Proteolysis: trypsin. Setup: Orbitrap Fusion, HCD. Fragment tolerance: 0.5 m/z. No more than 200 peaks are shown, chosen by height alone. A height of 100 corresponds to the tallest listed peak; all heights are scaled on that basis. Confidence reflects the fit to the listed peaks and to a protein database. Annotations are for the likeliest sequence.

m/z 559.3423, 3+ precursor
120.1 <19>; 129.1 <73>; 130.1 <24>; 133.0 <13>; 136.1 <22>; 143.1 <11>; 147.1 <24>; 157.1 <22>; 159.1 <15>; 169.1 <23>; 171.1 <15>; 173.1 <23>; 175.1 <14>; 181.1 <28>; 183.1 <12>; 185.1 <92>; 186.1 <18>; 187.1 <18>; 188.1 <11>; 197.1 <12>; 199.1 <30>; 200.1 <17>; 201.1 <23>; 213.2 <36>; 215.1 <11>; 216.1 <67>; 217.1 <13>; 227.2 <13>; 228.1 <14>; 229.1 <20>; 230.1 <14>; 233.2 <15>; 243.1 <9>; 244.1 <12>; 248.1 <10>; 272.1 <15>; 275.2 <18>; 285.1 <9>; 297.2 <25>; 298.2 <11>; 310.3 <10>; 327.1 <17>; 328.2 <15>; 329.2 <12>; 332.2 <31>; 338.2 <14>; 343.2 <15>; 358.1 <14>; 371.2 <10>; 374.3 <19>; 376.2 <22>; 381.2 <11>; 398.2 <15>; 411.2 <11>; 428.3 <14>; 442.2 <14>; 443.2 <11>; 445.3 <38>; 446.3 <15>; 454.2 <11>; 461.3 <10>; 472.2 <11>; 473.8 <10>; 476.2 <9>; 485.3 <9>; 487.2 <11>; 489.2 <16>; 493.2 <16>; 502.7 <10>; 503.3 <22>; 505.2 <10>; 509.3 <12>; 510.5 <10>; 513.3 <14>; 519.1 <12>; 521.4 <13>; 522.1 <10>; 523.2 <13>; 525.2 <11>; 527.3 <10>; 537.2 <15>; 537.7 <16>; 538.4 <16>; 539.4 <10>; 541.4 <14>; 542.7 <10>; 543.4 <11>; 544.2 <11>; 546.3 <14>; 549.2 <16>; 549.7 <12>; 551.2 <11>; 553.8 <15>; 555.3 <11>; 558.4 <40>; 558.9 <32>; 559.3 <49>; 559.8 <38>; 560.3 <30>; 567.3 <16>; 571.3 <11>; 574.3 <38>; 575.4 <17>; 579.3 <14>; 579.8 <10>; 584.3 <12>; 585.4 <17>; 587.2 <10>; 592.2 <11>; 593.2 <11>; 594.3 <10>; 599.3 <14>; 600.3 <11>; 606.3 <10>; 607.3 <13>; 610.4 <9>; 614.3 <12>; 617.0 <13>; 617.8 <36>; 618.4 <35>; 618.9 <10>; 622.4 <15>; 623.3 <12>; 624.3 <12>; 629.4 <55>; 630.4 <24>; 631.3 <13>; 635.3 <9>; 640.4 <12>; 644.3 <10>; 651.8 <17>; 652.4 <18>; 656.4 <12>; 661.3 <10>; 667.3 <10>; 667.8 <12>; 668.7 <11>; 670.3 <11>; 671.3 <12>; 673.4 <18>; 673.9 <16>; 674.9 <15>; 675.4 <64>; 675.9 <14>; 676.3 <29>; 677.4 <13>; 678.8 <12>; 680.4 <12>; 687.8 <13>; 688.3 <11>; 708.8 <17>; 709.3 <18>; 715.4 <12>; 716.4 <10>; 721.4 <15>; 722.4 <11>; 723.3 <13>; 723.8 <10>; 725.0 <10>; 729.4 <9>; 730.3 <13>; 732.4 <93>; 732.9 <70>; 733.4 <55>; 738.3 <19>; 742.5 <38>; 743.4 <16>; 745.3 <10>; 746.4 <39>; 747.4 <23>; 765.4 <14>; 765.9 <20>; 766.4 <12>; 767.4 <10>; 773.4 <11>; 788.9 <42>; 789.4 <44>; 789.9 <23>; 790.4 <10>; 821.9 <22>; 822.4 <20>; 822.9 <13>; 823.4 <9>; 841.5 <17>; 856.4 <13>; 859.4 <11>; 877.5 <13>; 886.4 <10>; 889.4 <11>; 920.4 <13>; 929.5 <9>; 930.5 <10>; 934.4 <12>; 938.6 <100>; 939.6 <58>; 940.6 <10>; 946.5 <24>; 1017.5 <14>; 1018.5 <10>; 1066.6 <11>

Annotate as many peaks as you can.
y1 +K	147.1
y3 +GA	275.2
y4 +G	332.2
y5 +L	445.3
y7 +AI	629.4
y8 +L	742.5
y9 +V	841.5
y10 +P	938.6
y13^2 +PAK	617.8
y14^2 +N	675.4
y15^2 +D	732.4
y16^2 +L	789.4
b2 +VL	213.2
b4 +DN	442.2
b6 +PA	610.4
b7 +K	738.3
b9 +PV	934.4
y1-18	129.1
a2	185.1
y5 M+1	446.3
y7 M+1	630.4
y8 M+1	743.4
y10 M+1	939.6

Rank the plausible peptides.
VLDNPAKPVLAILGGAK 0.99

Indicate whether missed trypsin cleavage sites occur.
Zero missed sites.

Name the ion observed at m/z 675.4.
Ion y14^2 is the peak at m/z 675.4: the last 14 residues (NPAKPVLAILGGAK), charge 2+.